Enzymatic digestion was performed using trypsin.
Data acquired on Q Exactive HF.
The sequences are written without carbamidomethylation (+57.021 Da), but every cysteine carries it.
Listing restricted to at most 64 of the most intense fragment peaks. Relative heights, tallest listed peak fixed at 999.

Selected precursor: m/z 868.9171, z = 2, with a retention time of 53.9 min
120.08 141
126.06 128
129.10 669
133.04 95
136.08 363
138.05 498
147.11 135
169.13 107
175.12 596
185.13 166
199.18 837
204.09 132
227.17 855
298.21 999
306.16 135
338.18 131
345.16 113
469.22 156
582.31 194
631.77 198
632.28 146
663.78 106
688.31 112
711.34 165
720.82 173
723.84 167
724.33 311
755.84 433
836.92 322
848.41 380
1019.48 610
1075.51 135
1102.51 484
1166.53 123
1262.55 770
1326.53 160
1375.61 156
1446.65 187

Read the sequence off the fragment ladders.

The 2+ precursor ion, m/z 868.9171, has neutral mass 1735.820 Da.

For the y series, read from the C-terminus and start from water plus a proton (19.018):
y1 175.12: +156.10 = R
y2 306.16: +131.04 = M
y3 469.22: +163.06 = Y
y4 582.31: +113.09 = L/I
y5 711.34: +129.03 = E
y6 848.41: +137.07 = H
y8 1019.48: +171.07 = a mass that would fit G + N
y9 1166.53: +147.05 = M(+15.99)
Remaining mass between the last y ion and MH+: 570.30 = a gap (residues unknown)

From a start of one proton (1.007), the b ions read from the N-terminal end:
b2 227.17: +226.16 = maybe L/I + L/I
b3 298.21: +71.04 = A

b 298.21 plus y 1166.53 differs from the neutral mass plus two protons by 273.09 = a mass that would fit S + W

The steps fix (226.16 Da)A(273.09 Da)M(+15.99)(171.07 Da)HELYMR, where a mass stands for residues that they leave open. Leu and Ile weigh the same, so both are written L.

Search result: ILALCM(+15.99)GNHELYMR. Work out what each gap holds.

Gap 226.16 -> IL (226.168)
Gap 273.09 -> LC(+57.02) (273.115)
Gap 171.07 -> GN (171.064)
Peptide mass: 1735.821 Da (calculated).

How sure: 0.99
Peak assignments: 133.04: immonium C(cam) | 136.08: immonium Y | 175.12: y1+ | 185.13: int. LA | 199.18: a2+ | 227.17: b2+ | 298.21: b3+ | 306.16: y2+ | 345.16: int. ALC | 469.22: y3+ | 582.31: y4+ | 631.77: y10-CH4SO++ | 663.78: y10++ | 711.34: y5+ | 723.84: y12-CH4SO++ | 755.84: y12++ | 836.92: precursor-CH4SO++ | 848.41: y6+ | 1019.48: y8+ | 1102.51: y9-CH4SO+ | 1166.53: y9+ | 1262.55: y10-CH4SO+ | 1326.53: y10+ | 1446.65: y12-CH4SO+